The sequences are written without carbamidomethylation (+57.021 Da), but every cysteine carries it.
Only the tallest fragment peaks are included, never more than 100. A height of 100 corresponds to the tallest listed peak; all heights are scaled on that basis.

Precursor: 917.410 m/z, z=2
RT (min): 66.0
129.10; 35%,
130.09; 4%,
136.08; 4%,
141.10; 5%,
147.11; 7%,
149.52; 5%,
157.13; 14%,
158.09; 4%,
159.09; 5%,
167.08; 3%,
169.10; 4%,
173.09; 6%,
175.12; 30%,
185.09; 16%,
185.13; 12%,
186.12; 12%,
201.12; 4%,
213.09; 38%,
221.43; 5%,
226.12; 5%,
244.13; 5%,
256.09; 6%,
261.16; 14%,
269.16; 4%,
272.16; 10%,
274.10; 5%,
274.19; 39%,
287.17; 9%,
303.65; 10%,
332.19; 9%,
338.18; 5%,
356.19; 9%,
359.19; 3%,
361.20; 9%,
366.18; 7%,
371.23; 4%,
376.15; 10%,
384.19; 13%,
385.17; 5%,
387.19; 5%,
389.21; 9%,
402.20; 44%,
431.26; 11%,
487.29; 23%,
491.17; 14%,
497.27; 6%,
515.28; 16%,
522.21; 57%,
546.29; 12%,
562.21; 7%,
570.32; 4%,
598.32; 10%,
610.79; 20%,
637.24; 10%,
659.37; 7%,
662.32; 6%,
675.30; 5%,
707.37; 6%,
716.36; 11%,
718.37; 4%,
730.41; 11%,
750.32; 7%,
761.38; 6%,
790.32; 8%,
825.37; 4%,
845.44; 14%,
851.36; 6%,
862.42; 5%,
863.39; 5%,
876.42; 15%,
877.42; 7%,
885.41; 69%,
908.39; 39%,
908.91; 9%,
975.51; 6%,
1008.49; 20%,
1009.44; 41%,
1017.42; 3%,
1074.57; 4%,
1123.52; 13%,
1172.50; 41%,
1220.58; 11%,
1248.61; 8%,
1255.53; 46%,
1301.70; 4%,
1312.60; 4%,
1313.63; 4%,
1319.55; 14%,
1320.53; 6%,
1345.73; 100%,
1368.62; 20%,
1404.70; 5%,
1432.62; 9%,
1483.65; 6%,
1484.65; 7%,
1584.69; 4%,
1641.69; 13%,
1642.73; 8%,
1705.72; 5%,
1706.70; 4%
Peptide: unknown

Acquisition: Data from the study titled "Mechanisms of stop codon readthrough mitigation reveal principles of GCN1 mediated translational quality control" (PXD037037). Species in the dataset: Caenorhabditis elegans and Homo sapiens. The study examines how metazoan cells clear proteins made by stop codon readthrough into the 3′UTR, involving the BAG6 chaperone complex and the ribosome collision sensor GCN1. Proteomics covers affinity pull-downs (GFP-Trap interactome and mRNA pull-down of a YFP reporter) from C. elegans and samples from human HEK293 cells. The digestion used trypsin. Spectra from Q Exactive HF, fragmentation method HCD.